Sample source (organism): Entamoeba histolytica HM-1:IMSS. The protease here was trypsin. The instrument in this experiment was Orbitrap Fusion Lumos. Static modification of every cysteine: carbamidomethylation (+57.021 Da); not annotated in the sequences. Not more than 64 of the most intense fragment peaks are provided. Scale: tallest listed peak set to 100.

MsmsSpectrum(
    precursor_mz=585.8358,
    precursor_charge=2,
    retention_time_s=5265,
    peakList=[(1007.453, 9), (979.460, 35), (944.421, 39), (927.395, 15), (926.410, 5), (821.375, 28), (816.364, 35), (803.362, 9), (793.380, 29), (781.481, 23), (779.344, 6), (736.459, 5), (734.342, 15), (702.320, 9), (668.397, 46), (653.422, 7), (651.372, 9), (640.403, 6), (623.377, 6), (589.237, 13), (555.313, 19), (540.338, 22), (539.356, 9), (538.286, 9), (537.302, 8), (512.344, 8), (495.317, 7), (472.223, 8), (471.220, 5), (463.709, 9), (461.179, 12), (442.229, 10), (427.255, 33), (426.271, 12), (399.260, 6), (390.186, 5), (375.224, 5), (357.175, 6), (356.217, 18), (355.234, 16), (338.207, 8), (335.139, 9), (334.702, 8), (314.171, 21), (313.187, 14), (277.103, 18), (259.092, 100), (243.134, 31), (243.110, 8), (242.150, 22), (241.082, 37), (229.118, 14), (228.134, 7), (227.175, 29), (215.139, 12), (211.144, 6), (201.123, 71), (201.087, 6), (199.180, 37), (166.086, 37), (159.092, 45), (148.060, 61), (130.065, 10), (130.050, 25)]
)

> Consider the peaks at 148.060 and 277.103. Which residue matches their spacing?
The separation is 129.043, consistent with glutamate (E) at residue mass 129.043.

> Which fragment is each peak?
130.050 = y1-H2O, 148.060 = y1, 199.180 = a2, 227.175 = b2, 259.092 = y2-H2O, 277.103 = y2, 313.187 = internal-ALQ, 314.171 = internal-LEA, 338.207 = b3-H2O, 355.234 = internal-LQL, 356.217 = b3, 390.186 = y3, 399.260 = a4, 426.271 = internal-ALQL, 427.255 = b4, 442.229 = internal-EALQ, 512.344 = a5, 540.338 = b5, 640.403 = a6, 651.372 = b6-NH3, 668.397 = b6, 781.481 = b7

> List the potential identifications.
{"ILEALQLLEE": "99%"}

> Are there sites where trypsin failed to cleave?
It has none.

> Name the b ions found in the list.
b2, b3, b4, b5, b6 and b7.

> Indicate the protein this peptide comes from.
Uncharacterized protein (EHI_007490, C4LYC1), residues 351 to 360.